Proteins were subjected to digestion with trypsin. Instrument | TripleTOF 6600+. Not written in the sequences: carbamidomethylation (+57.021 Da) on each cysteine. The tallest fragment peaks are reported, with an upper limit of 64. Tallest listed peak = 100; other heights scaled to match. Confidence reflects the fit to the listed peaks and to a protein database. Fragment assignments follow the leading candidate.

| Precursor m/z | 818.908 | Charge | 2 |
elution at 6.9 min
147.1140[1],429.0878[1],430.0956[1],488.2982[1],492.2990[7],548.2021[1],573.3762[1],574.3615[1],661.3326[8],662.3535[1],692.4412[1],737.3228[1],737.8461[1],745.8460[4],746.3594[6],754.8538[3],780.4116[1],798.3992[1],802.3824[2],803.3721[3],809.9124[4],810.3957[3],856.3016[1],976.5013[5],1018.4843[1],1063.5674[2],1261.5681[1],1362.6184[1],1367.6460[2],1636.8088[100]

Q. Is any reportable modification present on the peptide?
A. No.

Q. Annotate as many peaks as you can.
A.
147.1140 → y1 +K
976.5013 → y8
1367.6460 → y11 +FED
661.3326 → b5
798.3992 → b6 +H
1018.4843 → b8 +GY
1261.5681 → b10 +EN
1362.6184 → b11 +T
745.8460 → b12++ +K
809.9124 → parent-H2O++
810.3957 → parent-NH3++

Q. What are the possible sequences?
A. IRFEDHGYENTKK - secure, 99%

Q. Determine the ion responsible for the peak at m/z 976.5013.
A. The m/z 976.5013 peak is y8, meaning the last 8 residues (HGYENTKK), charge 1+.

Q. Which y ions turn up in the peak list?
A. y1, y8 and y11.

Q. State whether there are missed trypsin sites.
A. 2 in total, after R2 and K12.